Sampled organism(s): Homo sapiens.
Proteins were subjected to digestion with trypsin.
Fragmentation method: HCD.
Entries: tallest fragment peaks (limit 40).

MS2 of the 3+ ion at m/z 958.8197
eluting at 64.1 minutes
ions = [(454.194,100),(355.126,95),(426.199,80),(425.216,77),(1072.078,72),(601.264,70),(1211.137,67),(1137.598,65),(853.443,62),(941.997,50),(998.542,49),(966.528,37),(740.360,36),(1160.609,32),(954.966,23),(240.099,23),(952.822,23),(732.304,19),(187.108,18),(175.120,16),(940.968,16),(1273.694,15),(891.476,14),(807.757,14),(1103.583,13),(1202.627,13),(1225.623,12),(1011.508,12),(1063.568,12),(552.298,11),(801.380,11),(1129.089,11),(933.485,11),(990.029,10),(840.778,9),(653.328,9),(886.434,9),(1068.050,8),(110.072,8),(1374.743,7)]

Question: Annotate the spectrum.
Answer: 175.120 y1, 425.216 y3, 653.328 y5, 740.360 y6, 853.443 y7, 966.528 y8, 1103.583 y9, 552.298 y9++, 1160.609 y10, 1273.694 y11, 1374.743 y12, 891.476 y15++, 941.997 y16++, 998.542 y17++, 1072.078 y18++, 1137.598 y19++, 1211.137 y20++, 840.778 y21+++, 240.099 b2, 355.126 b3, 454.194 b4, 601.264 b5, 732.304 b6, 801.380 b13++, 886.434 b15++, 954.966 b16++, 1011.508 b17++, 1068.050 b18++, 1225.623 b21++, 933.485 y16-NH3++, 990.029 y17-NH3++, 1063.568 y18-NH3++, 1129.089 y19-NH3++, 1202.627 y20-NH3++, 426.199 a4, 952.822 precursor-H2O+++, 110.072 imm H

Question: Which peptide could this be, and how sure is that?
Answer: (-17.03)-QQDVFMFLTNRHTLGHLLSLDSYR
Certainty: 0.99
Could also be: none in contention